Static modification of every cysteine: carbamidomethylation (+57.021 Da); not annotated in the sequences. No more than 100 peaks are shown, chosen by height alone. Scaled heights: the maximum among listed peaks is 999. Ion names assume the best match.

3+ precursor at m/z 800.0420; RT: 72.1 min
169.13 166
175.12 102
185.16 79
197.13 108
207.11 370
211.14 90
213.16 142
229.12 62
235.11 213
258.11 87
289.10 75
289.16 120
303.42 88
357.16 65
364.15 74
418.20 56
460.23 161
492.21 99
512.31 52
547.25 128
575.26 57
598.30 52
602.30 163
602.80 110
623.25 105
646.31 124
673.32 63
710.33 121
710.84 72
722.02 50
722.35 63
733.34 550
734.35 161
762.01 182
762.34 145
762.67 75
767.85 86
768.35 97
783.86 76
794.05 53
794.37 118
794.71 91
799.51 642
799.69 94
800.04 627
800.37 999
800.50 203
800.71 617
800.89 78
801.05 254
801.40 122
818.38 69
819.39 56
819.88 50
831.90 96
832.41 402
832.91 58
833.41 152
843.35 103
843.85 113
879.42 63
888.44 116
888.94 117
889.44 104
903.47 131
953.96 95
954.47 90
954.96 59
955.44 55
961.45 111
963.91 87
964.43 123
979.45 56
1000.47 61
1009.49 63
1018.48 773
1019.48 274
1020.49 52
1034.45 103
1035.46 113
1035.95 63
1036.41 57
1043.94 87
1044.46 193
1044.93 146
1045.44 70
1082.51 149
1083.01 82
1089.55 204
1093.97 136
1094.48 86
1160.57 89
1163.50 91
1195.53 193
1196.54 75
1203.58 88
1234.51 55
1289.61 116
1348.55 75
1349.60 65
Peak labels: y1 at 175.12, y2 at 289.16, y3 at 418.20, y4 at 547.25, y5 at 646.31, y6 at 733.34, y7 at 832.41, y8 at 961.45, y9 at 1018.48, y11 at 1203.58, y11++ at 602.30, y13++ at 710.33, y14++ at 767.85, y15++ at 831.90, y16++ at 888.44, y17++ at 953.96, y19++ at 1082.51, b2 at 235.11, b3 at 364.15, b4 at 492.21, b5 at 623.25, b8 at 979.45, b10 at 1195.53, b14++ at 783.86, y9-H2O at 1000.47, y16-H2O++ at 879.42, y18-NH3++ at 1009.49, a2 at 207.11, precursor-H2O+++ at 794.05, precursor-NH3+++ at 794.37, precursor+++ at 800.04, int EV at 229.12, int EQ at 258.11, y11++ M+1 at 602.80, y13++ M+1 at 710.84, y6 M+1 at 734.35, y14++ M+1 at 768.35, precursor-NH3+++ M+1 at 794.71, y7 M+1 at 833.41, y16++ M+1 at 888.94, y16++ M+2 at 889.44, y9 M+1 at 1019.48, y9 M+2 at 1020.49, y19++ M+1 at 1083.01, b10 M+1 at 1196.54
Peptide: SFEQMLKDTDGKGEVSVEENR (99%)
Elemental formula: C99H160N28O39S
Precursor error: -3.2 ppm
Intensity explained: 48%
Bonds covered: 17 of 20
Source protein: Dipeptidase PepV (BATR1942_12795, A0ABN3ZEQ4)
Protein's organism: Bacillus atrophaeus
Precursor neutral mass: 2397.104 Da
Probably co-isolated: IPVCGAISSYNAESEKDDMGPR (3+), giving b2 at 211.14, y4 at 460.23, y5 at 575.26, b6 at 598.30, y7 at 818.38, y9 at 1034.45, y10 at 1163.50

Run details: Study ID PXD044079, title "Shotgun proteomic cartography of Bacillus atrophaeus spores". In terms of species, the sample is from Bacillus atrophaeus ATCC 9372. The protein sample was treated with trypsin for digestion. Measured on Q Exactive HF.